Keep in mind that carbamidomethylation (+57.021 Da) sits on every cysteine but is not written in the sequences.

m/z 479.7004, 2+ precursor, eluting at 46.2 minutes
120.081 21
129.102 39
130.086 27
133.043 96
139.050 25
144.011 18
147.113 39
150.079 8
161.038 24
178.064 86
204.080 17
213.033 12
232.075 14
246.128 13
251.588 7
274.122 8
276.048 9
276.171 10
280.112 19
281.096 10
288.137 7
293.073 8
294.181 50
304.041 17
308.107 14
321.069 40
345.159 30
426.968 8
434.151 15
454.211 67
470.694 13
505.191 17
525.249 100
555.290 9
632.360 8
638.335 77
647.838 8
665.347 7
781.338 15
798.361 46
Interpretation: CCLACFK
Estimated confidence: 0.99
Mods: only the fixed ones
Calculated mass: 957.3871 Da
Precursor error: -0.9 ppm
Backbone bonds with an ion: 6 of 6
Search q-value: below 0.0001
Source protein: Uncharacterized protein LOC113495989 isoform X1 (LOC113495989, A0A7E5VRB3)
Species: Trichoplusia ni
Neutral mass: 957.386 Da
Marked peaks:
120.081 21 imm. F
129.102 39 y1-H2O
130.086 27 y1-NH3
133.043 96 a1
139.050 25 ?
144.011 18 ?
147.113 39 y1
150.079 8 ?
161.038 24 ?
178.064 86 ?
204.080 17 internal AC-CO
213.033 12 ?
232.075 14 internal AC
246.128 13 internal CL-CO
251.588 7 ?
274.122 8 internal CL
276.048 9 ?
276.171 10 y2-H2O
280.112 19 internal CF-CO
281.096 10 ?
288.137 7 ?
293.073 8 a2
294.181 50 y2
304.041 17 ?
308.107 14 internal CF
321.069 40 b2
345.159 30 internal CLA
426.968 8 ?
434.151 15 b3
454.211 67 y3
470.694 13 parent-H2O(2+)
505.191 17 b4
525.249 100 y4
555.290 9 ?
632.360 8 ?
638.335 77 y5
647.838 8 ?
665.347 7 ?
781.338 15 y6-NH3
798.361 46 y6

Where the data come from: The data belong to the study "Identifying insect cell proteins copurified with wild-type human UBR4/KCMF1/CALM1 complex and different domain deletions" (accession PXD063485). The sample was prepared from Trichoplusia ni. Experimental condition: strain: High Five cells; material: purified recombinant human UBR4/KCMF1/CALM1 complex with copurified insect proteins; extract: HisTrap affinity and size-exclusion purification. Enzyme: trypsin. Peptides were fragmented with HCD and the spectra were recorded on Orbitrap Exploris 480.